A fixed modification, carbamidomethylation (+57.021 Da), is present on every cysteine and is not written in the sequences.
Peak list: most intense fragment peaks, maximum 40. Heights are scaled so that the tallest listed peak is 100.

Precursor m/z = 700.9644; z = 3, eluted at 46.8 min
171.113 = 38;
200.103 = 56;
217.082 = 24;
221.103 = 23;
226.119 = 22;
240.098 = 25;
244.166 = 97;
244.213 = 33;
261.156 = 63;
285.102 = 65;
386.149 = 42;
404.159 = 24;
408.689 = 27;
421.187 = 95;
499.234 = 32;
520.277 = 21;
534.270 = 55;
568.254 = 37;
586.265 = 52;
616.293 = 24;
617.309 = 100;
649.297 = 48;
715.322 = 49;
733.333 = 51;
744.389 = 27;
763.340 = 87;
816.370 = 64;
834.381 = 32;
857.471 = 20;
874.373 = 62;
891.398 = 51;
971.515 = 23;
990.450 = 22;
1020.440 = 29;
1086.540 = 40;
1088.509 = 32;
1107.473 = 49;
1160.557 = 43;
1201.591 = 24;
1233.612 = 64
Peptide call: M[+15.9949]HTLSFTCSEQNDLCNK
How sure: 99%
PTMs: oxidation on M1
Monoisotopic mass: 2099.8711 Da
Precursor mass error: +0.1 ppm
Matched intensity: 60%
Bonds covered: 14 of 16
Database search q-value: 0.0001
Protein's organism: Entamoeba histolytica
Order taken from the database: M1-H2, N16-K17
Identified fragments:
int. SE: 217.08
b(2)-CH4SO: 221.10
y(2): 261.16
b(2): 285.10
b(3): 386.15
y(3)-NH3: 404.16
b(7)-H2O^2: 408.69
y(3): 421.19
b(4): 499.23
y(4): 534.27
b(5)-H2O: 568.25
b(5): 586.27
y(5): 649.30
b(6)-H2O: 715.32
b(6): 733.33
y(6): 763.34
b(7)-H2O: 816.37
b(7): 834.38
y(7)-NH3: 874.37
y(7): 891.40
y(8): 1020.44
y(9): 1107.47

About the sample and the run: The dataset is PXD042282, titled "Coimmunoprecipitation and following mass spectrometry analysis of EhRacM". The biological material was derived from Entamoeba histolytica HM-1:IMSS. Sample details: strain: HM-1:IMSS; material: trophozoites; genotype: empty vector (pEhEx-HA mock); treatment: DSP crosslinking; medium: BIS medium; extract: anti-HA co-immunoprecipitation eluate. The sample was digested using trypsin. Instrument | Orbitrap Fusion Lumos.